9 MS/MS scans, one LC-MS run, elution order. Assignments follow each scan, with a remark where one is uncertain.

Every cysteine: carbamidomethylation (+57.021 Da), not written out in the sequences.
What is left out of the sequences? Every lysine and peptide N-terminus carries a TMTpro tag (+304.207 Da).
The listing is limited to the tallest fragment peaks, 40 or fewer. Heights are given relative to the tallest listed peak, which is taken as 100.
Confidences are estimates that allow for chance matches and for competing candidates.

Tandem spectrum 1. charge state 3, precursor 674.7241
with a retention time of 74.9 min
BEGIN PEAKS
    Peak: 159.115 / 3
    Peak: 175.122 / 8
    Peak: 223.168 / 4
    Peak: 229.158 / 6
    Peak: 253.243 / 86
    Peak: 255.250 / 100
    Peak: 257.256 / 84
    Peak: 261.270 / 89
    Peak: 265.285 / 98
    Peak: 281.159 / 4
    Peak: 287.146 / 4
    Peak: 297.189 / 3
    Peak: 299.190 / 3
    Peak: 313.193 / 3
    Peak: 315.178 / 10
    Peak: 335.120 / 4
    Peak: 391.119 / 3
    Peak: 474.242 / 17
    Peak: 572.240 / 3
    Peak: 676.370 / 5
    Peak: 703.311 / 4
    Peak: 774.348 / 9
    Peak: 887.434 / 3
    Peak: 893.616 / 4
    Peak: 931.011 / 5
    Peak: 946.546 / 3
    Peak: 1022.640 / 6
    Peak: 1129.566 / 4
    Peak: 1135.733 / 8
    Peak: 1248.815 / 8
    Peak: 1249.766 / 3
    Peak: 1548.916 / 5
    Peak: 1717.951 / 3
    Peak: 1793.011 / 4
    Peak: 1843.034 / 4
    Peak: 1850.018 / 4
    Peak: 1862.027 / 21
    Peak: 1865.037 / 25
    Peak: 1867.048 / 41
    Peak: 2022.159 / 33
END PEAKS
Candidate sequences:
1. GKVEIIANDQGNR	90%
Matched intensity: 15% | Residues whose order the peaks leave open: G1-V3, N8-D9, Q10-N12
What each peak is:
175.12 y1
474.24 y4
703.31 y6
774.35 y7
887.43 y8
1129.57 y10
893.62 b3
1022.64 b4
1135.73 b5
1248.82 b6
1548.92 b9
572.24 y5-NH3
2022.16 prec

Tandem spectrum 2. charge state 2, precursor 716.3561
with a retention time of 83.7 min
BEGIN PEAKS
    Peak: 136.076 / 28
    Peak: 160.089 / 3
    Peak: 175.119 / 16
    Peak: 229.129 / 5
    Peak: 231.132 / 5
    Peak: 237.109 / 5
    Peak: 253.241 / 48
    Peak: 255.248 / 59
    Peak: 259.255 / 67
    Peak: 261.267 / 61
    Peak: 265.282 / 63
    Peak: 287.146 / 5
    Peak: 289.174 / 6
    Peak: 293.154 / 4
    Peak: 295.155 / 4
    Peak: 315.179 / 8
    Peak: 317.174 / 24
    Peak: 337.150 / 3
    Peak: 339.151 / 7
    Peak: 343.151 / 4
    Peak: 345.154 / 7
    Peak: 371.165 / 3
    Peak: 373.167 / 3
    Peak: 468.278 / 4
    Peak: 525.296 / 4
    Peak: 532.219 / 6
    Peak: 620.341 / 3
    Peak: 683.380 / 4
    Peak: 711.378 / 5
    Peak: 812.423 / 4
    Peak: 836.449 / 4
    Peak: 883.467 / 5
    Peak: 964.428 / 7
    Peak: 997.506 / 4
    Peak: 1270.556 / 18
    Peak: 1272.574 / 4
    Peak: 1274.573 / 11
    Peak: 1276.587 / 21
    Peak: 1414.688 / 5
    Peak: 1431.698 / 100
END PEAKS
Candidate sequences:
1. YGWTANMER	90%
Matched intensity: 29% | Residues whose order the peaks leave open: M7-E8
What each peak is:
175.12 y1
964.43 y8
468.28 b1
525.30 b2
711.38 b3
812.42 b4
883.47 b5
997.51 b6
532.22 y4-NH3
683.38 a3
1431.70 prec
136.08 imm. Y

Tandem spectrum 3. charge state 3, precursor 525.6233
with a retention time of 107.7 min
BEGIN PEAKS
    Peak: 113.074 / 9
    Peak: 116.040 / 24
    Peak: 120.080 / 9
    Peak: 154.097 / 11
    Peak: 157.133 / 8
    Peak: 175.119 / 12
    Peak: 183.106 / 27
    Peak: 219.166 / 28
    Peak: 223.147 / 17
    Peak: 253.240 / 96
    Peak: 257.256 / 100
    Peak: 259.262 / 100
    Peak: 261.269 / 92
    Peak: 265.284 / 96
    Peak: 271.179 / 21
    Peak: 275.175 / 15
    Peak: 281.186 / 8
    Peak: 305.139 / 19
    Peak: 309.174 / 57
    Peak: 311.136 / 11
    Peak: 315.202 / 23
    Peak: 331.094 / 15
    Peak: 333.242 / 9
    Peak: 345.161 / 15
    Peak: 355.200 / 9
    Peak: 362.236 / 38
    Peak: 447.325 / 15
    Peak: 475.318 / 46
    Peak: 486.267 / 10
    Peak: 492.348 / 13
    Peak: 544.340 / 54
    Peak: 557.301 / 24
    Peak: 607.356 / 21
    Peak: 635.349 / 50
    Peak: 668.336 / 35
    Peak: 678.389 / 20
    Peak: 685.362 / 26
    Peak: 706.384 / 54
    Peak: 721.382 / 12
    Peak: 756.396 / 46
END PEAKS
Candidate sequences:
1. GLCAIAQAES[Dehydrated]LR	55%
2. GLCAIAQAE[Dehydrated]SLR	30%
The peaks do not settle the modification site.
What each peak is (best match):
175.12 y1
486.27 y4
557.30 y5
685.36 y6
756.40 y7
362.24 b1
475.32 b2
635.35 b3
706.38 b4
271.18 y2-NH3
668.34 y6-NH3
447.33 a2
607.36 a3
678.39 a4
345.16 internal LCA

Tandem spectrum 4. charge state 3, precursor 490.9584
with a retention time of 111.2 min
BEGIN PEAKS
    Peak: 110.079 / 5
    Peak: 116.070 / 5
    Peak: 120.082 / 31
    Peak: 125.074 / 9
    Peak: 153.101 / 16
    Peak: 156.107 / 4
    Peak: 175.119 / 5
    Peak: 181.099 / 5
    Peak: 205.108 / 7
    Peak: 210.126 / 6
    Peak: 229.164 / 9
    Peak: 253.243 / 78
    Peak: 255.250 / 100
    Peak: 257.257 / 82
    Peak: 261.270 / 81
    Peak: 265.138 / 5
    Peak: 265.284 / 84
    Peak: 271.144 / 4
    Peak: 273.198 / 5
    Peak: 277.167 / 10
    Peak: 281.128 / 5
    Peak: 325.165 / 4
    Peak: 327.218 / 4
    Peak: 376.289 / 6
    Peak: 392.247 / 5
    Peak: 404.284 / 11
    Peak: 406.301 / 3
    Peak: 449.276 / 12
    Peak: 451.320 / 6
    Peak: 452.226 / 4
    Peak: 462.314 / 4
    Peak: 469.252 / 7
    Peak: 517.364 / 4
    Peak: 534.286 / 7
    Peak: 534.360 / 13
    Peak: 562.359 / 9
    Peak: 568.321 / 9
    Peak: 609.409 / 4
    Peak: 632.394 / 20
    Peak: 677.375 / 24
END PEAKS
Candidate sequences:
1. SGIDILVGT[Dehydrated]PGR	35%
What each peak is:
175.12 y1
469.25 y5
568.32 y6
392.25 b1
677.38 b4
452.23 y5-NH3
534.36 a3

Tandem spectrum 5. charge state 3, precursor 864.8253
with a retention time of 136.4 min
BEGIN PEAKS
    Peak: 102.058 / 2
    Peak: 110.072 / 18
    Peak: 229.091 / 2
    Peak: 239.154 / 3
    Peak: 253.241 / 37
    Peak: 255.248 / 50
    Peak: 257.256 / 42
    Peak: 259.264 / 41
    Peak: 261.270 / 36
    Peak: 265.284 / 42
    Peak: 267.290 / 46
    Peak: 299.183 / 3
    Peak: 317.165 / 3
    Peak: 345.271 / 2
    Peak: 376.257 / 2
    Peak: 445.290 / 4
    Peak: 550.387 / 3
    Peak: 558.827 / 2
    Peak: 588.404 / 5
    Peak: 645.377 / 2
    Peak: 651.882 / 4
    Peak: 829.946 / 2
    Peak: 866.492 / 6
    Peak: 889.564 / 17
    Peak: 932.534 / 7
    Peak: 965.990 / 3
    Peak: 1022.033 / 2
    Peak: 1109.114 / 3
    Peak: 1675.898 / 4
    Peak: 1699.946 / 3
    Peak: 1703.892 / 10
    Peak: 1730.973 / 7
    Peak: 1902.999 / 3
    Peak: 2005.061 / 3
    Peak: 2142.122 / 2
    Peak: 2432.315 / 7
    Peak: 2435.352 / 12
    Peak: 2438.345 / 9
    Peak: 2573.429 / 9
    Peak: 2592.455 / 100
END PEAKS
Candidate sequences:
1. ALVTGGEIASTFDHPELVK	50%
What each peak is:
550.39 y2
889.56 y5
445.29 y5++
2005.06 y16
1109.11 y18++
376.26 b1
588.40 b3
932.53 b7
1703.89 b14
1022.03 b17++
2142.12 b18
1675.90 a14
2592.46 prec
110.07 imm. H

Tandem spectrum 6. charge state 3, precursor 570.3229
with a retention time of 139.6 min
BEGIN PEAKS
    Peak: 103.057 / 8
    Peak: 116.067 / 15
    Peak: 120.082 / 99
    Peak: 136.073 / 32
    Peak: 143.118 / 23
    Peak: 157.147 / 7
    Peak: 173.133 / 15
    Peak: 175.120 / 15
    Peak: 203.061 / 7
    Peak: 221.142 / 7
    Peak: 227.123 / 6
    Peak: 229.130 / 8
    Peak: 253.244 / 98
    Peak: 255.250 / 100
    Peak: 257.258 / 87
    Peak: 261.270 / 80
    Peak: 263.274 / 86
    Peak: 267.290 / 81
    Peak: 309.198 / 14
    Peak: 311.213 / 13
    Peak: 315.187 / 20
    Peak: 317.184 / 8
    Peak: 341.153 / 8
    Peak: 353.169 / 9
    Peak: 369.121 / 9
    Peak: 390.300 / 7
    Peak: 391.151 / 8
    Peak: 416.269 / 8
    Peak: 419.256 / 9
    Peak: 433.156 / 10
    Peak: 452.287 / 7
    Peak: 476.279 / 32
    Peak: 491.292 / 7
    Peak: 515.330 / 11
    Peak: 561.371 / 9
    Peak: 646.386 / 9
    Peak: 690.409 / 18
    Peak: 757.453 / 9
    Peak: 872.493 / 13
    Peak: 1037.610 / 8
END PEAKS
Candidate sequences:
1. GNITFDEIVGIAR	90%
Matched intensity: 22% | Residues whose order the peaks leave open: G1-N2, I3-T4, E7-I8, G10-A12
What each peak is:
175.12 y1
416.27 y4
515.33 y5
757.45 y7
872.49 y8
476.28 b2
690.41 b4
229.13 y2-NH3
561.37 a3
120.08 imm. F

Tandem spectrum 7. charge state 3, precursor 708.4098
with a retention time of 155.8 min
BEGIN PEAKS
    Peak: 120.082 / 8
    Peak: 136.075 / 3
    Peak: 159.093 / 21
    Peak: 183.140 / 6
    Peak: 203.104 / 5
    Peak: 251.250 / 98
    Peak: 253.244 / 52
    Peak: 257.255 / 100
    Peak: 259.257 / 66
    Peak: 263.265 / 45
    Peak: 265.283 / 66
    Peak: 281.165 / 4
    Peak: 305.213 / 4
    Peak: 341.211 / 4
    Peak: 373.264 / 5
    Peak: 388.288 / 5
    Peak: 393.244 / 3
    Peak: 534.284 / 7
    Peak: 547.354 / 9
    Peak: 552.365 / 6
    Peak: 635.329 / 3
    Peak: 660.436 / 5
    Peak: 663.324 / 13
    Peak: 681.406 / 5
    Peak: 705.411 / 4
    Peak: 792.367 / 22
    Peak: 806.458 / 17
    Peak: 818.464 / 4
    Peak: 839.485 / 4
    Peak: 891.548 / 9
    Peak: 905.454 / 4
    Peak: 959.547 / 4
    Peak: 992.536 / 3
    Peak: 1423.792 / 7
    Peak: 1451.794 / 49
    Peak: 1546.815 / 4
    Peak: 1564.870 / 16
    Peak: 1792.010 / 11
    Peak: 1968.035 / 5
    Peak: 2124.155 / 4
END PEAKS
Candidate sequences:
1. NDEELNKLLGGVTI	99%
Matched intensity: 20% | Residues whose order the peaks leave open: N1-D2, N6-K7, V12-I14
What each peak is:
534.28 b2
663.32 b3
792.37 b4
905.45 b5
1451.79 b7
1564.87 b8
839.49 b9++
1792.01 b11
635.33 a3
1423.79 a7
305.21 tag ion

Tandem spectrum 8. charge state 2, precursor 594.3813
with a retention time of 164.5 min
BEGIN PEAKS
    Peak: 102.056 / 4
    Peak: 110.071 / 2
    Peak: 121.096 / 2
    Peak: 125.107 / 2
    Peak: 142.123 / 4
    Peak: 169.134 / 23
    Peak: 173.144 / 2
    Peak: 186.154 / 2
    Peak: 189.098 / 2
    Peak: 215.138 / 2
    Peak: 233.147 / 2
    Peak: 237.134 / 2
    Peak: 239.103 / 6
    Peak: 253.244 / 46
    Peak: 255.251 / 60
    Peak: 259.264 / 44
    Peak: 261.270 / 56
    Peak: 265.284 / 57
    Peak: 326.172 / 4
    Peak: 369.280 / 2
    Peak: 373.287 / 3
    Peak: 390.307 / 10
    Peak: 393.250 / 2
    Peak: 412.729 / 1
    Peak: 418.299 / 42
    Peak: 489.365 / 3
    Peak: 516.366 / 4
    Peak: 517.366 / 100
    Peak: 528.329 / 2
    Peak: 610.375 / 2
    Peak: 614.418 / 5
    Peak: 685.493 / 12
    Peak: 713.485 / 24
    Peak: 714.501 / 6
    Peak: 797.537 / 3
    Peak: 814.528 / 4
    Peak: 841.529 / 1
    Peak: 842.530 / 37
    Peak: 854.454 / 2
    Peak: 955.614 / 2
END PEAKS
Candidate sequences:
1. IVPVEITI	99%
Matched intensity: 41% | Residues whose order the peaks leave open: T7-I8
What each peak is:
233.15 y2
418.30 b1
517.37 b2
614.42 b3
713.49 b4
842.53 b5
955.61 b6
215.14 y2-H2O
390.31 a1
685.49 a4
326.17 internal PVE
102.06 imm. E

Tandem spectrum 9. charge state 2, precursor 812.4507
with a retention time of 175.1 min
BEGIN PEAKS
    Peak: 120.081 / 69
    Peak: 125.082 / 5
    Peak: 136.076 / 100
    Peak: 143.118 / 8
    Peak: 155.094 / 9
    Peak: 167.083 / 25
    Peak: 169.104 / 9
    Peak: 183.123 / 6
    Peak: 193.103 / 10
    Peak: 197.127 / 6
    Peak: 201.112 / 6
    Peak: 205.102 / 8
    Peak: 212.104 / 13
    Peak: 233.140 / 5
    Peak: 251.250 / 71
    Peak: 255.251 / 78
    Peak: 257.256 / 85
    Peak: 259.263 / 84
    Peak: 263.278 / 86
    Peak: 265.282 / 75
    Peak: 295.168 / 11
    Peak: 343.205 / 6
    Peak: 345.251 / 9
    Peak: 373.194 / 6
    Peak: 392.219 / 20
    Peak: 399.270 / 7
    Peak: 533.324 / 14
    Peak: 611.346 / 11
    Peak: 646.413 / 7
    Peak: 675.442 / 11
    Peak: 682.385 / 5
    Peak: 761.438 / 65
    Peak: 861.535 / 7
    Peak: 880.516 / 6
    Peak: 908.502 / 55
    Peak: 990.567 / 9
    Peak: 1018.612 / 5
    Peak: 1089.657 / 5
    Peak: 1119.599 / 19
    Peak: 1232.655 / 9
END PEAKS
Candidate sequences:
1. LDLDFPNLPYL	99%
Matched intensity: 35% | Residues whose order the peaks leave open: L1-D2, P6-N7, Y10-L11
What each peak is:
295.17 y2
392.22 y3
533.32 b2
646.41 b3
761.44 b4
908.50 b5
1119.60 b7
880.52 a5
120.08 imm. F
136.08 imm. Y

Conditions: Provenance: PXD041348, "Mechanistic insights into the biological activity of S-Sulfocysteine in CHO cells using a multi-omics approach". Sample from Cricetulus griseus. Sample details: run type: fraction series; strain: CHO-K1 GS; material: cells; extract: tryptic peptides, high pH reversed-phase fraction; fraction: fraction 3. The protein sample was treated with trypsin for digestion. Tandem mass spectra were obtained on timsTOF Pro.